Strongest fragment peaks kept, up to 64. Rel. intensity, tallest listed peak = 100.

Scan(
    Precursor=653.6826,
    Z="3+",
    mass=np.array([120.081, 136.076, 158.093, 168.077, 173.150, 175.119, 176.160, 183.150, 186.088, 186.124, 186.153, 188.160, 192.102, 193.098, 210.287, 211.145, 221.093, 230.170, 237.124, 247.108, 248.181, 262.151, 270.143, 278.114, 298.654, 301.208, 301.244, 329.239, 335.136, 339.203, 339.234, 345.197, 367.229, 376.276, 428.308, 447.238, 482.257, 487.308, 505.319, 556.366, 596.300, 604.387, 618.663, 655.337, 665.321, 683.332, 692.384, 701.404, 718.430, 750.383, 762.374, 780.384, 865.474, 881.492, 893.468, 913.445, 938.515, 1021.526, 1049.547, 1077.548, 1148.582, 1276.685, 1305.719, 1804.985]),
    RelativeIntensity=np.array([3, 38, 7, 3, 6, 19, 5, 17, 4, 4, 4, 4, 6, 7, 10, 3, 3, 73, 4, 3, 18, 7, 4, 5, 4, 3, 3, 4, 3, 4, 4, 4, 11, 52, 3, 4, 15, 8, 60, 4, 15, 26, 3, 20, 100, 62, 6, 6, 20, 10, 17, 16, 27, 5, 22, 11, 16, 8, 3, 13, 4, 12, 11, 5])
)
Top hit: [TMT6plex]-HDGGSPIQGYNVEK[TMT6plex]
Certainty: 0.99
Modified residues: a TMT 6/10/11-plex tag on the N-terminus and a TMT 6/10/11-plex tag on K14 | Cleavages seen: 13 of 13 | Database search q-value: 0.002 | Residues the ladder does not order: none
Peak identities:
376.276 → y1
505.319 → y2
604.387 → y3
718.430 → y4
881.492 → y5
938.515 → y6
367.229 → b1
482.257 → b2
270.143 → b3^2
596.300 → b4
298.654 → b4^2
683.332 → b5
780.384 → b6
893.468 → b7
447.238 → b7^2
1021.526 → b8
487.308 → y2-18
701.404 → y4-17
1049.547 → y7-17
665.321 → b5-18
762.374 → b6-18
339.234 → a1
655.337 → a5
865.474 → a7
158.093 → internal QG-28
183.150 → internal PI-28
186.088 → internal QG
193.098 → internal GY-28
211.145 → internal PI
221.093 → internal GY
278.114 → internal YN
335.136 → internal GYN
339.203 → internal PIQ
136.076 → imm(Y)
230.170 → whole tag

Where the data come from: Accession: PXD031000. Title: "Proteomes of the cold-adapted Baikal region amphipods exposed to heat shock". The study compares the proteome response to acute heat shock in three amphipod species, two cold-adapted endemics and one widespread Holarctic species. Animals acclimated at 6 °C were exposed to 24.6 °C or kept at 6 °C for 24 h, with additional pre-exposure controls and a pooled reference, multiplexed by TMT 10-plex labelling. Experimental condition: organism: Eulimnogammarus verrucosus; material: whole body; mixed conditions: heat shock (24.6 °C, 24 h), control 6 °C before and after exposition, pooled reference. Protease used: trypsin. For these measurements the instrument was Q Exactive. Peaks come from MaxQuant's processed lists, in which most multiply charged fragments are given as 1+.